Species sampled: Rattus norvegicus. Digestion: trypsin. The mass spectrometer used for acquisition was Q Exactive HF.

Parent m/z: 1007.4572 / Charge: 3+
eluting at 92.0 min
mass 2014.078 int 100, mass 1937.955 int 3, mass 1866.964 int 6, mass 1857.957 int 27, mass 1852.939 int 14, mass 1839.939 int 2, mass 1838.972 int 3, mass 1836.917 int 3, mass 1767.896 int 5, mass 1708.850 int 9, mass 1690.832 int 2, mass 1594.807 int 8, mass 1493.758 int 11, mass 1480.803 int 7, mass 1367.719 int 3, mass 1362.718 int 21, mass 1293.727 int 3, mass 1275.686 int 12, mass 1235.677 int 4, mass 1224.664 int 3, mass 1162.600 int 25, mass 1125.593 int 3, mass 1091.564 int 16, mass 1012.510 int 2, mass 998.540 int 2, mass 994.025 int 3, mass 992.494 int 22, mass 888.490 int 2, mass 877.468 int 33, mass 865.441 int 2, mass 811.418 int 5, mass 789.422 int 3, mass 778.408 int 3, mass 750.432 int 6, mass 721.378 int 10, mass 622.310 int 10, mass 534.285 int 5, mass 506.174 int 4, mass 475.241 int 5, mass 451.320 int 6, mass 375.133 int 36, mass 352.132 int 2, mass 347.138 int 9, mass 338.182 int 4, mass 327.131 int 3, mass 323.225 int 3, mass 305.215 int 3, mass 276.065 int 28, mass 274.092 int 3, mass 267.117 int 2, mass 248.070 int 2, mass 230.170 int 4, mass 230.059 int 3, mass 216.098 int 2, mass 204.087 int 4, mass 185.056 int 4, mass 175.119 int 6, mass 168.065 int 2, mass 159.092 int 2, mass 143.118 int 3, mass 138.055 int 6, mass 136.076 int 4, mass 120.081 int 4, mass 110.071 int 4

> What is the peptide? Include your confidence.
- C[+57.0215]DVMYGIEDTQNTMSLAVDGVVFHYR (confidence 0.99)

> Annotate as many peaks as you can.
mz,ion
175.119,y1
338.182,y2
475.241,y3
622.310,y4
721.378,y5
877.468,y7
992.494,y8
1091.564,y9
1162.600,y10
1275.686,y11
1362.718,y12
1493.758,y13
1594.807,y14
1708.850,y15
1836.917,y16
1937.955,y17
276.065,b2
375.133,b3
506.174,b4
1690.832,y15-18
248.070,a2
347.138,a3
216.098,internal NT
352.132,internal MYG
110.071,immonium H
120.081,immonium F
136.076,immonium Y

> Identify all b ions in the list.
b2, b3 and b4.